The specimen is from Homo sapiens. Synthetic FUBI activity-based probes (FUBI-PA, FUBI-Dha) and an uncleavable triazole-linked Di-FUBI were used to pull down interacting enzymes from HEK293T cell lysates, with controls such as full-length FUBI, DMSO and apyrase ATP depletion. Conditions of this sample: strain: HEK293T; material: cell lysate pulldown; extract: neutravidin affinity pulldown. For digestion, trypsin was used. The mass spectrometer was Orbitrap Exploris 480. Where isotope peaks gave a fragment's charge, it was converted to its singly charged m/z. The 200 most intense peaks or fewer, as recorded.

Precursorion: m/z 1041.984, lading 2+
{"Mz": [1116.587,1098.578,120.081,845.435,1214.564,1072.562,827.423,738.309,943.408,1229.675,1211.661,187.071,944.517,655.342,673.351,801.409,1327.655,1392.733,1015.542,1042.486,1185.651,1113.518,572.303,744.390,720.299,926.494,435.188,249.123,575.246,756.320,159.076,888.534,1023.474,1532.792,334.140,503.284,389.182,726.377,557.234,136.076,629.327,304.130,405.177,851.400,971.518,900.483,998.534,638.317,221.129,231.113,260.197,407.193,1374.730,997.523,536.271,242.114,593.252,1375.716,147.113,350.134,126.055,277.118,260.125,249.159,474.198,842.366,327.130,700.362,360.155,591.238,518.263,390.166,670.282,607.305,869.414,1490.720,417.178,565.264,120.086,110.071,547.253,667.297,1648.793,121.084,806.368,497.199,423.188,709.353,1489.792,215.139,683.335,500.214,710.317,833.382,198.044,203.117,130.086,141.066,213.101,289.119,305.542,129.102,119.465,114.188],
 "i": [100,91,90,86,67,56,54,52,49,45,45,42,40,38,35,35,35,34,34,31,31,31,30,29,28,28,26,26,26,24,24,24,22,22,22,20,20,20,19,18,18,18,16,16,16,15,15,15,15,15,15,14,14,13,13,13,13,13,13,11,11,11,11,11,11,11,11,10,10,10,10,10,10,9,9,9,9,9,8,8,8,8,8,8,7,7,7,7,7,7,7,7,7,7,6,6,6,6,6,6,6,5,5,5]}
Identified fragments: 120.081 imm. F, 121.084 imm. F M+1, 129.102 y1-H2O, 130.086 y1-NH3, 136.076 imm. Y, 147.113 y1, 159.076 a2, 187.071 b2, 215.139 int IT, 221.129 int FT-CO, 231.113 int FT-H2O, 242.114 int TGT-H2O, 249.123 int FT, 260.125 int TGT, 260.197 y2, 277.118 int EF, 334.140 b3, 407.193 a4, 417.178 b4-H2O, 423.188 int TGTY, 435.188 b4, 474.198 b5-H2O, 503.284 y4, 565.264 a6, 572.303 y5-H3PO4, 575.246 b6-H2O, 593.252 b6, 670.282 y5, 673.351 y6-H3PO4, 738.309 b7-H2O, 744.390 y7-H3PO4, 756.320 b7, 842.366 y7, 845.435 y8-H3PO4, 851.400 b8-H2O, 869.414 b8, 943.408 y8, 944.517 y9-H3PO4, 1015.542 y10-H3PO4, 1023.474 b10-H2O, 1113.518 y10, 1116.587 y11-H3PO4, 1214.564 y11, 1229.675 y12-H3PO4, 1327.655 y12, 1392.733 y13-H3PO4, 1490.720 y13, 1648.793 y15
Ranking: {"GEFTGTYITAVTATS[Phospho]NEIK": "firm"}
Explained intensity: 57% | Cleavages seen: 13 of 18 | Protein: Avidin (AVD, P02701) | Residues: 51-69 | Precursor neutral mass: 2081.953 Da | Order not fixed by the main ion series: G1-E2, G5-T6, A10-V11, A13-T14, N16-E17